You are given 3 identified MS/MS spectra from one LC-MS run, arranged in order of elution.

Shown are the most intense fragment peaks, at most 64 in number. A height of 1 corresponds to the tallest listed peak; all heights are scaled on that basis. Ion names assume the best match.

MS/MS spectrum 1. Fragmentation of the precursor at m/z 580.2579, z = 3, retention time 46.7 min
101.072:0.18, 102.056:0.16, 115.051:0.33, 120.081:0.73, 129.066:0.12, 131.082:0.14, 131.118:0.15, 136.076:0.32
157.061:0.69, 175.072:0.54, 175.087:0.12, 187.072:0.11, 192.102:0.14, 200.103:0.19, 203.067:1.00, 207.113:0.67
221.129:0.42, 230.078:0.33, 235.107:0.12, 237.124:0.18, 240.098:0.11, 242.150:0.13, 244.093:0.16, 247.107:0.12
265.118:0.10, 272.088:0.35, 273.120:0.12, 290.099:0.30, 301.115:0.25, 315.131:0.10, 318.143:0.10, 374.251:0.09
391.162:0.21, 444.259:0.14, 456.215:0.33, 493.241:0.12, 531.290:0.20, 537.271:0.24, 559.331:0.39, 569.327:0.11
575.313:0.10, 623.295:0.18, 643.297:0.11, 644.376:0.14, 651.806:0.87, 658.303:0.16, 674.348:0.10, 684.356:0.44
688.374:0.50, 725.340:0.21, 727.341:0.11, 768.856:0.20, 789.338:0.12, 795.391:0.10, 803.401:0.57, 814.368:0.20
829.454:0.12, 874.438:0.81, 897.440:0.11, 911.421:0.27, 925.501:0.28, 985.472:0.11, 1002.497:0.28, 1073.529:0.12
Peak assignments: 374.251 = y3, 559.331 = y5, 688.374 = y6, 803.401 = y7, 874.438 = y8, 1002.497 = y9, 1073.529 = y10, 537.271 = y10++, 623.295 = y12++, 651.806 = y13++, 725.340 = y14++, 768.856 = y15++, 203.067 = b2, 290.099 = b3, 985.472 = y9-NH3, 493.241 = y9-NH3++, 643.297 = y13-NH3++, 272.088 = b3-H2O, 175.072 = a2, 115.051 = internal GG, 187.072 = internal DA, 200.103 = internal AQ, 207.113 = internal SF-CO, 230.078 = internal GGD, 235.107 = internal SF, 244.093 = internal GDA, 301.115 = internal GGDA, 315.131 = internal DAQ, 101.072 = immonium Q, 102.056 = immonium E, 120.081 = immonium F
Peptide candidates: {"SDSFGGDAQADEGQARK": "99%"}
Modified residues: none
Chemical formula: C69H107N23O30
Intensity explained: 62%
Bond coverage: 11 of 16

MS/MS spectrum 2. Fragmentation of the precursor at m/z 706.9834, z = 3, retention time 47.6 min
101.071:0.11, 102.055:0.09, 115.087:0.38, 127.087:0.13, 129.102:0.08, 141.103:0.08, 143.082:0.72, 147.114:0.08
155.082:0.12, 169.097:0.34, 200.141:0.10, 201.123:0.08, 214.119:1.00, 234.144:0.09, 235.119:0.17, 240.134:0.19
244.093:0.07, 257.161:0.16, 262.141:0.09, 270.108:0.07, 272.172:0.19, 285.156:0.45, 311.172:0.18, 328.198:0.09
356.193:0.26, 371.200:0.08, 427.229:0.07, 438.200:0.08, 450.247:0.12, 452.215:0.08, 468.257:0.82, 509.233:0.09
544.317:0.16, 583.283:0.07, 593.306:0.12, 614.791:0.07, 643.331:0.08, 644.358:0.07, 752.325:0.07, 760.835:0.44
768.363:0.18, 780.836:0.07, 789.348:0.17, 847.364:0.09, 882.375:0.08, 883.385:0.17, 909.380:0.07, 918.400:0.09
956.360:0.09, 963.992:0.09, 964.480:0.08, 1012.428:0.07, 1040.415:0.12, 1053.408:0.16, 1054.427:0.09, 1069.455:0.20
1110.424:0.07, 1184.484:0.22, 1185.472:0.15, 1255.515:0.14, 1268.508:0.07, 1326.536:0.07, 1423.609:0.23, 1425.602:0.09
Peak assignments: 147.114 = y1, 234.144 = y2, 371.200 = y3, 468.257 = y4, 583.283 = y5, 768.363 = y7, 883.385 = y8, 1012.428 = y9, 1069.455 = y10, 1184.484 = y11, 1255.515 = y12, 1423.609 = y14, 760.835 = y15++, 789.348 = y16++, 882.375 = y18++, 143.082 = b2, 214.119 = b3, 285.156 = b4, 356.193 = b5, 427.229 = b6, 129.102 = y1-H2O, 450.247 = y4-H2O, 752.325 = y15-NH3++, 780.836 = y16-NH3++, 909.380 = y19-NH3++, 115.087 = a2, 257.161 = a4, 328.198 = a5, 127.087 = internal GP-CO, 141.103 = internal PA-CO, 155.082 = internal GP, 169.097 = internal PA, 235.119 = internal PH, 240.134 = internal PAA, 244.093 = internal QD, 270.108 = internal DGP, 452.215 = internal PPAAD, 509.233 = internal PPAADG, 101.071 = immonium Q, 102.055 = immonium E
Peptide candidates: {"AAAAAADGPPAADGEDGQDPHSK": "99%"}
Modified residues: none
Chemical formula: C86H131N27O36
Intensity explained: 77%
Bond coverage: 19 of 22

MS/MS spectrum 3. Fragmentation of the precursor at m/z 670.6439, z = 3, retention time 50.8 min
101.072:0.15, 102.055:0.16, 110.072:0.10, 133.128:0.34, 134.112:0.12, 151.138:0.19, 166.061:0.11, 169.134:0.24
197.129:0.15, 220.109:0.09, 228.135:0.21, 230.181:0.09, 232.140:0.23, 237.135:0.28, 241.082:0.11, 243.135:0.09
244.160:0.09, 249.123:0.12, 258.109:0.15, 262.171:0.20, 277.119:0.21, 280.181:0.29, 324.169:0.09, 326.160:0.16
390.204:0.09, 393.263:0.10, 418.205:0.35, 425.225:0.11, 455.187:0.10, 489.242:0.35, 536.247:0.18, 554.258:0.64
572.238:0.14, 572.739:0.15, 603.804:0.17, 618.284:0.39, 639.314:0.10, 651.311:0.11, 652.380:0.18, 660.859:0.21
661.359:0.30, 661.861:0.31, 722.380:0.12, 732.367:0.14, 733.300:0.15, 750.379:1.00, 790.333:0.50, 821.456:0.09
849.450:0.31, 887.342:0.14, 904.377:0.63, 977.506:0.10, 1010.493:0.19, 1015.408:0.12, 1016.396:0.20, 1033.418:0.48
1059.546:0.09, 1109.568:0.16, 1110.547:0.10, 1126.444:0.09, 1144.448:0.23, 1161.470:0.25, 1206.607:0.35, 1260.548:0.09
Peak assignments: 232.140 = y2, 418.205 = y4, 489.242 = y5, 618.284 = y6, 790.333 = y8, 904.377 = y9, 1033.418 = y10, 1161.470 = y11, 1260.548 = y12, 237.135 = b2, 324.169 = b3, 554.258 = b5, 651.311 = b6, 326.160 = b6++, 750.379 = b7, 849.450 = b8, 425.225 = b8++, 977.506 = b9, 639.314 = b12++, 887.342 = y9-NH3, 1015.408 = y10-H2O, 1016.396 = y10-NH3, 1144.448 = y11-NH3, 572.238 = y11-H2O++, 536.247 = b5-H2O, 732.367 = b7-H2O, 722.380 = a7, 821.456 = a8, 169.134 = internal PV-CO, 197.129 = internal PV, 228.135 = internal VQ, 258.109 = internal QE, 455.187 = internal HSTE, 101.072 = immonium Q, 102.055 = immonium E, 110.072 = immonium H, 572.739 = y11-H2O++ 13C
Peptide candidates: {"VHSTEPVVQENGDEAGEGR": "99%"}
Modified residues: none
Chemical formula: C81H128N26O34
Intensity explained: 66%
Bond coverage: 14 of 18

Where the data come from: The sample under study is from Homo sapiens. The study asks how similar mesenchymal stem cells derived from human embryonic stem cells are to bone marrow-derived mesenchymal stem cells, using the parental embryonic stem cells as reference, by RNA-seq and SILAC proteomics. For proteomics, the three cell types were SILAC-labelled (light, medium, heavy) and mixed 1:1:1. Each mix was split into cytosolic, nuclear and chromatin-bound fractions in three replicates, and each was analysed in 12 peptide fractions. Subcellular fractionation (cytosol, nucleus, chromatin); SILAC light/medium/heavy mixed 1:1:1; methanol/chloroform precipitation; Lys-C/trypsin digestion; peptide fractionation into 12 fractions; EASY nLC-II C18 100 min gradient; Q Exactive top-10 HCD DDA. Sample conditions: material: cultured cells; method: SILAC triplex (light, medium, heavy), Q Exactive HCD DDA; mixed cell types: embryonic stem cells, embryonic stem cell-derived MSC, bone marrow-derived MSC; extract: cytosolic protein fraction; fraction: 1. Which fragmentation method? HCD.